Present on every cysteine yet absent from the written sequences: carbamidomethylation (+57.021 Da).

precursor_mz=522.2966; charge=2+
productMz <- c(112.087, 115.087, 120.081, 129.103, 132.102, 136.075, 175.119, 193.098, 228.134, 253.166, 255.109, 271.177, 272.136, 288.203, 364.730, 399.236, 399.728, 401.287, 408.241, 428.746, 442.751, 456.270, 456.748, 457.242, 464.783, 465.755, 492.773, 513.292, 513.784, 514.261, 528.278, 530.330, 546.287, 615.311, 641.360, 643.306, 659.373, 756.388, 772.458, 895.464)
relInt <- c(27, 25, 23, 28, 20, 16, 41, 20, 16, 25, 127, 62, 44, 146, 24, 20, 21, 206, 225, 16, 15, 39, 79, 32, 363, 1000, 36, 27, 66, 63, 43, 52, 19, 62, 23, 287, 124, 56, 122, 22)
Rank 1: DLERELLR
Match confidence: 65%
Not ruled out: DLREELLR (35%)
Two adjacent residues could be the other way round.
Interpreted peaks for the leading candidate:
mz,ion
112.087,immonium R-NH3
175.119,y1+
271.177,y2-NH3+
288.203,y2+
399.236,y6-H2O++
399.728,y6-NH3++
401.287,y3+
408.241,y6++
456.270,y7-NH3++
464.783,y7++
513.292,p-H2O++
513.784,p-NH3++
514.261,b4+
528.278,int(LERE)
530.330,y4+
615.311,a5+
643.306,b5+
756.388,b6+

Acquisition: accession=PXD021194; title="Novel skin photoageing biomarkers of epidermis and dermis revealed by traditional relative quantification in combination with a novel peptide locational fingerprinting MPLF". Origin (species): Homo sapiens. The protease used was trypsin. Mass spectrometer used: Q Exactive.